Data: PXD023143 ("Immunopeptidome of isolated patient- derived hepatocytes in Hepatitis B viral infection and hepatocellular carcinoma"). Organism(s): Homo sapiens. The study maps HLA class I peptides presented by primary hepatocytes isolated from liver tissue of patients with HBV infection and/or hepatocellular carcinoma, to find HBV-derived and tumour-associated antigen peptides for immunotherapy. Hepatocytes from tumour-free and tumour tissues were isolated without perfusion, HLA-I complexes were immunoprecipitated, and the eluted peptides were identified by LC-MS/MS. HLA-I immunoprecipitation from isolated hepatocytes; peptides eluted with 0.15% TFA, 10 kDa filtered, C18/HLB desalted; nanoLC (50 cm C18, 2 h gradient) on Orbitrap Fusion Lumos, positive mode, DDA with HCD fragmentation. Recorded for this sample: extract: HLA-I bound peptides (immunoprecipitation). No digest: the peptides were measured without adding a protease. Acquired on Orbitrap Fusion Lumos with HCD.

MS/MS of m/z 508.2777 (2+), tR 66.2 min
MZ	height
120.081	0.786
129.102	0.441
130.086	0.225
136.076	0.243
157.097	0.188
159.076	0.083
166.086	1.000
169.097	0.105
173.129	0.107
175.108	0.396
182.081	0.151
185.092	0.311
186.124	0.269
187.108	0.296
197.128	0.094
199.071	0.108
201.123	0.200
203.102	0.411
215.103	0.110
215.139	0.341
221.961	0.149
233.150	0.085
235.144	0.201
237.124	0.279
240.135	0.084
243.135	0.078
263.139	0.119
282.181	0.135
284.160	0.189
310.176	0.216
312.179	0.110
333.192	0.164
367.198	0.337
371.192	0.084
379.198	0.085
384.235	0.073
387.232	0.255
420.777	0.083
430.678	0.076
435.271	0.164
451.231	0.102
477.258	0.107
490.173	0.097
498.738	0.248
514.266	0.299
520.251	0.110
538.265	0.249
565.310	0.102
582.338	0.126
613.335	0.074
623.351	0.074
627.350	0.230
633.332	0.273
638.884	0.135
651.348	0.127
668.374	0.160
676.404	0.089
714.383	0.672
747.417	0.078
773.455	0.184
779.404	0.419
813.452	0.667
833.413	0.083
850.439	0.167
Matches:
1. TTVSLFGKY: 99%
Modified residues: none; Formula: C48H74N10O14; Calculated monoisotopic mass: 1014.5386 Da; Cleavages seen: 7 of 8; Protein: Phosphatidylinositol 3-kinase catalytic subunit type 3 (PIK3C3, Q8NEB9); Residues: 125-133; Protein's organism: Homo sapiens
Fragment assignments: 120.081 [F immonium], 714.383 [y6], 813.452 [y7], 203.102 [b2], 175.108 [a2], 367.198 [y3], 185.092 [b2-18], 514.266 [y4], 136.076 [Y immonium], 627.350 [y5], 310.176 [y2], 284.160 [b3-18], 333.192 [int. FGK], 182.081 [y1], 371.192 [b4-18]